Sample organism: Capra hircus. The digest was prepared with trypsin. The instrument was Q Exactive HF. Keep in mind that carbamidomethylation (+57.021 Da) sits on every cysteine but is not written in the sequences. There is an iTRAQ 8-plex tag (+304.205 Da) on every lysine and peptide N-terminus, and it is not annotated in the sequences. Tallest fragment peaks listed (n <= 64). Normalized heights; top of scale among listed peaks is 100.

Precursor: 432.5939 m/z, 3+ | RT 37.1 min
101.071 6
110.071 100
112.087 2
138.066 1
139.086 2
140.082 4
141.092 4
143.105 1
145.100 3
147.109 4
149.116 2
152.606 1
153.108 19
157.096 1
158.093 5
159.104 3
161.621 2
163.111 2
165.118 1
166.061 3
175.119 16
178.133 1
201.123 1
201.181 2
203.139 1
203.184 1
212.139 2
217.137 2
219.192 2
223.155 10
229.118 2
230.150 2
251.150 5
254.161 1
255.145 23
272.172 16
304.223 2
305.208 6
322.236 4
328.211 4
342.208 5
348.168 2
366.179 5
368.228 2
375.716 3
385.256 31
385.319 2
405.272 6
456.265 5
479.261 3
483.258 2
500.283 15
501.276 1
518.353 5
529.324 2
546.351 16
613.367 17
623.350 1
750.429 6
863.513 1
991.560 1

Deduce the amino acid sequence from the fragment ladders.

The precursor, m/z 432.5939 with charge state 3+, has neutral mass 1294.760 Da.

y series, read from the C-terminus, beginning at water plus a proton (19.018):
y1 175.119: +156.101 = R
y2 272.172: +97.053 = P
y3 385.256: +113.084 = L/I
y4 500.283: +115.027 = D
y5 613.367: +113.084 = L/I
y6 750.429: +137.062 = H
y7 863.513: +113.084 = L/I
Gap from the last y ion to MH+: 432.25 = Q with the terminal +304.21

The matched sequence, QIHIDIPR, has a theoretical mass of 1294.766 Da. The masses do not tell L from I, so that choice is not read from the ladders.

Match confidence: confident, 99%
Assignments: Imm-Q (101.07) | Imm-H (110.07) | Imm-R-NH3 (112.09) | y1-NH3 (158.09) | y1 (175.12) | int. ID-CO (201.12) | int. IH-CO (223.16) | int. ID (229.12) | int. IH (251.15) | y2-H2O (254.16) | y2-NH3 (255.15) | y2 (272.17) | b3(2+) (342.21) | int. HID (366.18) | y3-NH3 (368.23) | y6(2+) (375.72) | y3 (385.26) | a1 (405.27) | b5(2+) (456.27) | int. IHID (479.26) | y4-NH3 (483.26) | y4 (500.28) | b2-NH3 (529.32) | b2 (546.35) | y5 (613.37) | y6 (750.43) | y7 (863.51)